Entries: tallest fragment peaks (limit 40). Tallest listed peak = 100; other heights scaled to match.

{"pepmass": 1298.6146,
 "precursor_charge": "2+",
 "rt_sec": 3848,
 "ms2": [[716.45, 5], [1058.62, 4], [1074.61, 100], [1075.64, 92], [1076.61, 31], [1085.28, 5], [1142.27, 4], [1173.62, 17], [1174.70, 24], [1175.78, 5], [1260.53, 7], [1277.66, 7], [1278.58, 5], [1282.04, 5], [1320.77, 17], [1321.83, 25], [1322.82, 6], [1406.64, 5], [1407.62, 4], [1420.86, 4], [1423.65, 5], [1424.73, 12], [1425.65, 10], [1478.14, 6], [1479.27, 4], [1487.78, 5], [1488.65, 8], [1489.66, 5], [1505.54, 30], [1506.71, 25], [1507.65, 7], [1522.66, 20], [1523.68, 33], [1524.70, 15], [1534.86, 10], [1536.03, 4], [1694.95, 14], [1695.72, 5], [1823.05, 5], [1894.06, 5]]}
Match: DSNLC(cam)NAQC(cam)GGVFVPFDIVNELK [0.60]; alternatively none of these [0.40]
Explained peaks: y9 1074.61, y10 1173.62, y11 1320.77, b13-NH3 1406.64, b13-NH3 iso1 1407.62, b13 1423.65, b14-NH3 1505.54, b14-NH3 iso1 1506.71, b14 1522.66

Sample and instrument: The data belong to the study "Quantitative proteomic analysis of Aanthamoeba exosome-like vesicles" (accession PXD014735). Sample origin: Acanthamoeba castellanii. Sample details: strain: ATCC 30010; material: extracellular vesicles from culture supernatant; medium: PYG medium (proteose peptone yeast extract glucose); extract: exosome-like vesicle protein, trypsin digest, desalted. Proteins were cut into peptides with trypsin. Instrument: LTQ Orbitrap (fragmentation by CID). Fragments were measured at unit resolution, so match them within 0.5 m/z.